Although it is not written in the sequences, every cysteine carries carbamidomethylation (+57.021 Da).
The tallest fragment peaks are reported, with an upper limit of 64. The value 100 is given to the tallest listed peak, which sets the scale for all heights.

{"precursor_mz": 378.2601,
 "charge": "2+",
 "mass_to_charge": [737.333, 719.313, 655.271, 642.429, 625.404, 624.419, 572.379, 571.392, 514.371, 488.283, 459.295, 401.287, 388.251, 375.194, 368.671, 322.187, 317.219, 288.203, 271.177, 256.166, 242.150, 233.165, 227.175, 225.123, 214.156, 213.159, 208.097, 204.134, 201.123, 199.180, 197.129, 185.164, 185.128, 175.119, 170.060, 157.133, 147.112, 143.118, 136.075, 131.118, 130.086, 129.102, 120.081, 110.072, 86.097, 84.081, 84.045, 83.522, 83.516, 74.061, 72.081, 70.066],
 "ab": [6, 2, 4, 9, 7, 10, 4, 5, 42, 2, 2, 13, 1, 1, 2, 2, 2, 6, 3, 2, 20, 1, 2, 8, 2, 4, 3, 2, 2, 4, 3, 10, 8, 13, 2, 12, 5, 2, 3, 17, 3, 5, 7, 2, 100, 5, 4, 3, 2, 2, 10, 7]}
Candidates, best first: {"LAAVLIR": "45%", "LAAVLLR": "45%", "ALAVLIR": "10%"}
Neutral mass: 754.506 Da
Fragment matches, taking the likeliest candidate: 72.081 [immonium V]; 86.097 [immonium L/I]; 157.133 [a(2)]; 175.119 [y(1)]; 185.128 [b(2)]; 185.164 [internal VL-CO]; 199.180 [internal LI-CO]; 213.159 [internal VL]; 227.175 [internal LI]; 242.150 [internal AAV]; 256.166 [b(3)]; 271.177 [y(2)-NH3]; 288.203 [y(2)]; 401.287 [y(3)]; 571.392 [y(5)]; 625.404 [y(6)-NH3]; 642.429 [y(6)]

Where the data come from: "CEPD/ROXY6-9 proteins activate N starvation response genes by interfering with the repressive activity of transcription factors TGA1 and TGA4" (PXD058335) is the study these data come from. The origin of the sample is Arabidopsis thaliana. Protease: trypsin. Acquired on Q Exactive HF. These are deconvoluted peaks, so an ion of higher charge, the precursor included, can appear at its 1+ m/z.